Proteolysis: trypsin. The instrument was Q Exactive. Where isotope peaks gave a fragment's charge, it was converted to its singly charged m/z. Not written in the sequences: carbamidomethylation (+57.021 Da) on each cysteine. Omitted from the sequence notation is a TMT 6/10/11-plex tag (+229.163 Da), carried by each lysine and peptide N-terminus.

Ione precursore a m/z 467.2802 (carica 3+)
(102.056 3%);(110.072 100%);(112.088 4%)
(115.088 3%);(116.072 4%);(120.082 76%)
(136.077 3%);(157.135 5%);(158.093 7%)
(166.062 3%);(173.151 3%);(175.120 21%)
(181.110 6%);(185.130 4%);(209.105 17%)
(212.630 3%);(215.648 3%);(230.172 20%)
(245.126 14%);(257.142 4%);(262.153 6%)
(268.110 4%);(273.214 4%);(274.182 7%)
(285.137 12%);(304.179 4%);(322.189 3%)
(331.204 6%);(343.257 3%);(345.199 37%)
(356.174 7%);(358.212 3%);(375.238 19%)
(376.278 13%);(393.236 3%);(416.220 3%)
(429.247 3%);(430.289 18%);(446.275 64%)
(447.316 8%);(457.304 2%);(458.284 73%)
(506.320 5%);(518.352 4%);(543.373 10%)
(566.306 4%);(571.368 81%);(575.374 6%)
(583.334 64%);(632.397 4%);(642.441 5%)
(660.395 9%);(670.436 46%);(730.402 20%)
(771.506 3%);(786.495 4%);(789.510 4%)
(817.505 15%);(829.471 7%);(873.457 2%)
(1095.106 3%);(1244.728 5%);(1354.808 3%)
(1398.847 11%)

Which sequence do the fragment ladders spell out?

The uncharged mass of the precursor at m/z 467.2802 (3+) is 1398.819 Da.

The y ladder begins at 19.018 (water plus a proton) and is read from the C-terminus:
y1 175.120: +156.102 = R
y2 262.153: +87.033 = S
y3 375.238: +113.085 = L/I
y4 446.275: +71.037 = A
y5 583.334: +137.059 = H
y6 730.402: +147.068 = F
y7 829.471: +99.069 = V
From: last y ion; to: whole peptide (MH+); difference: 570.36 = an unread stretch

With a proton (1.007) as the starting point, the b ladder from the N-terminus reads:
b1 345.199: +344.192 = D with the terminal +229.16
b2 458.284: +113.085 = L/I
b3 571.368: +113.084 = L/I
b4 670.436: +99.068 = V
b5 817.505: +147.069 = F

Sequence matched: DIIVFHALSR (theoretical mass 1398.819 Da). The masses do not tell L from I, so that choice is not read from the ladders.

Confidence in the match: 99%
Ions assigned:
imm(H): 110.072
imm(R-17): 112.088
imm(F): 120.082
AL-28 internal: 157.135
y1-17: 158.093
y1: 175.120
HA-28 internal: 181.110
AL internal: 185.130
HA internal: 209.105
tag ion: 230.172
y2-17: 245.126
FH-28 internal: 257.142
y2: 262.153
FH internal: 285.137
HAL internal: 322.189
b1: 345.199
FHA internal: 356.174
y3-17: 358.212
y3: 375.238
y4-17: 429.247
a2: 430.289
y4: 446.275
b2: 458.284
a3: 543.373
y5-17: 566.306
b3: 571.368
y5: 583.334
a4: 642.441
b4: 670.436
y6: 730.402
a5: 789.510
b5: 817.505
y7: 829.471